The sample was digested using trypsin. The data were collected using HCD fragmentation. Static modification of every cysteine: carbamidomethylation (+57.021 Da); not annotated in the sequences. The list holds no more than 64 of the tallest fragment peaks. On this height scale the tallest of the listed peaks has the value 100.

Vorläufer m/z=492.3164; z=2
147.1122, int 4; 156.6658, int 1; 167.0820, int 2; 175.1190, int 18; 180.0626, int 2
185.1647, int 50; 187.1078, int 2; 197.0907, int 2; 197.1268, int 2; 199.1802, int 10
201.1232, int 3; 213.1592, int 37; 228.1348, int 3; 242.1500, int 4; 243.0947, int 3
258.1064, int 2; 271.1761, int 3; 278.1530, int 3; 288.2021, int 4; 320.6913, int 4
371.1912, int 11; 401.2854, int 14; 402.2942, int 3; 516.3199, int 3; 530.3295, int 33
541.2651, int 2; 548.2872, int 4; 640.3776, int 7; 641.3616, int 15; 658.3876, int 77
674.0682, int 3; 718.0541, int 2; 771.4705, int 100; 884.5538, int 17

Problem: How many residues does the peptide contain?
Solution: 8 amino acid residues.

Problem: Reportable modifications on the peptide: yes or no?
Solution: No modifications to list.

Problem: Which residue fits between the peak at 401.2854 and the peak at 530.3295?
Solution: With a residue mass of 129.0426, glutamate (E) matches the gap of 129.0441.

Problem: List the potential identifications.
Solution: VLIQELIR
Posterior probability: 0.99

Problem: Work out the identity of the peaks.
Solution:
771.4705 → y6
658.3876 → y5
185.1647 → a2
213.1592 → b2
530.3295 → y4
175.1190 → y1
884.5538 → y7
641.3616 → y5-17
401.2854 → y3
371.1912 → int. IQE
640.3776 → y5-18
242.1500 → int. IQ
320.6913 → y5-18^2
288.2021 → y2
271.1761 → y2-17
258.1064 → int. QE

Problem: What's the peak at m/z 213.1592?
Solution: mz=213.1592; ion=b2; description=the first 2 residues (VL), charge 1+